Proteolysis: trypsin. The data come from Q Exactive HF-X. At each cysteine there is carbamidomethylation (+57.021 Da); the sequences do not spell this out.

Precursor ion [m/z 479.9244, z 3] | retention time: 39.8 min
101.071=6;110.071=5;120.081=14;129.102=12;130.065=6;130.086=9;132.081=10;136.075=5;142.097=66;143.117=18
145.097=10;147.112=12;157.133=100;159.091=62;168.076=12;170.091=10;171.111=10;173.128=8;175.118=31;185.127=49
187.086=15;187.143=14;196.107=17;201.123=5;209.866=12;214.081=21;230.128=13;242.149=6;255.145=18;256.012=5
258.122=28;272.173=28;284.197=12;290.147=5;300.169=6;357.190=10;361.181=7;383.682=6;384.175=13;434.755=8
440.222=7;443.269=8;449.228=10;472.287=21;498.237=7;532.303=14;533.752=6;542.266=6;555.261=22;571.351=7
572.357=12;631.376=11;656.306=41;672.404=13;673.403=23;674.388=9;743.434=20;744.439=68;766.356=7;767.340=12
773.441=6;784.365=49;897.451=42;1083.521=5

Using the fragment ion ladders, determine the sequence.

From precursor m/z 479.9244 and charge 3+, the neutral mass comes to 1436.751 Da.

The y-ion series, read from the C-terminus, with a start of 19.018 (water plus a proton):
y1 175.118: +156.100 = R
y2 290.147: +115.029 = D
y3 361.181: +71.034 = A
y4 498.237: +137.056 = H
y5 555.261: +57.024 = G
y6 656.306: +101.045 = T
y7 784.365: +128.059 = Q
y8 897.451: +113.086 = L/I
y9 1083.521: +186.070 = W
Interval from the last y ion to the full peptide (MH+): 354.24 = a stretch that the mass alone does not identify

b series read N-terminus first; origin at a proton (1.007):
b2 185.127: +184.120 = a gap, perhaps A + L/I
b3 284.197: +99.070 = V

Across the two ladders, b 284.197 to the complement of y 1083.521: 71.05 = A

Combined: <gap 184.120>VAWLQTGHADR. These steps give only the mass of each gap. I and L are not distinguished.

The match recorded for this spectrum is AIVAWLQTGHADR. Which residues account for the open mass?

- AI: calculated 184.121, observed 184.120
Calculated mass 1436.752 Da; observed 1436.751 Da.

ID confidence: almost certain, 99%
Matched peaks:
175.118,y1
290.147,y2
361.181,y3
498.237,y4
555.261,y5
656.306,y6
784.365,y7
897.451,y8
449.228,y8^2
1083.521,y9
542.266,y9^2
185.127,b2
284.197,b3
766.356,y7-18
767.340,y7-17
383.682,y7-18^2
384.175,y7-17^2
440.222,y8-18^2
533.752,y9-17^2
157.133,a2
143.117,int. VA-28
171.111,int. VA
230.128,int. AW-28
242.149,int. LQ
258.122,int. AW
272.173,int. WL-28
300.169,int. WL
357.190,int. VAW
101.071,immonium Q
110.071,immonium H
159.091,immonium W